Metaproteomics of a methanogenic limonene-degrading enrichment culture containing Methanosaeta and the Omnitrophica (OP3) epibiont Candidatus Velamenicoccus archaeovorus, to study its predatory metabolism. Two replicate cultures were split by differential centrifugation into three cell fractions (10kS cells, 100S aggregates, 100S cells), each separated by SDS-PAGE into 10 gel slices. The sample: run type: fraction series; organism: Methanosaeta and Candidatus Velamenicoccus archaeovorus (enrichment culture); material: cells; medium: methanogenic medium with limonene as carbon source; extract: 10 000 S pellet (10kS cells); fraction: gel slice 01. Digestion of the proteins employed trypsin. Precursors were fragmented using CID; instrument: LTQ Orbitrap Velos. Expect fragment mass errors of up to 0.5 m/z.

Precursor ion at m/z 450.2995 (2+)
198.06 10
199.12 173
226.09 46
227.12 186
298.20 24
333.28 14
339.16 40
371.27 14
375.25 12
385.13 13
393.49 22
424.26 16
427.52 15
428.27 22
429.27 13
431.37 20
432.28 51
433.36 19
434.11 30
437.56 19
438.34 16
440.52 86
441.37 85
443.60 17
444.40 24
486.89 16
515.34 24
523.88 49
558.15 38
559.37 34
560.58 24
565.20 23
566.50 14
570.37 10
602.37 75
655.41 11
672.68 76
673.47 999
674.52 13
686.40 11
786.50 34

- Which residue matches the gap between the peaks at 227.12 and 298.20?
  For a gap of 71.08, the match is alanine (A), with residue mass 71.04.

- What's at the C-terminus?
  Lysine [K].

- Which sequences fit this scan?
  {"IIASAILAK": "almost certain, 99%"}

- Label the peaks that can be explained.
  199.12: a2, 227.12: b2, 298.20: b3, 428.27: a5, 444.40: y4, 515.34: y5, 602.37: y6, 673.47: y7, 674.52: y7 13C, 786.50: y8

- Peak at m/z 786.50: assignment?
  The signal at m/z 786.50 is annotated y8: the last 8 residues (IASAILAK), charge 1+.

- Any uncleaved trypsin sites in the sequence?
  It has none.

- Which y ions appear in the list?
  y4, y5, y6, y7 and y8.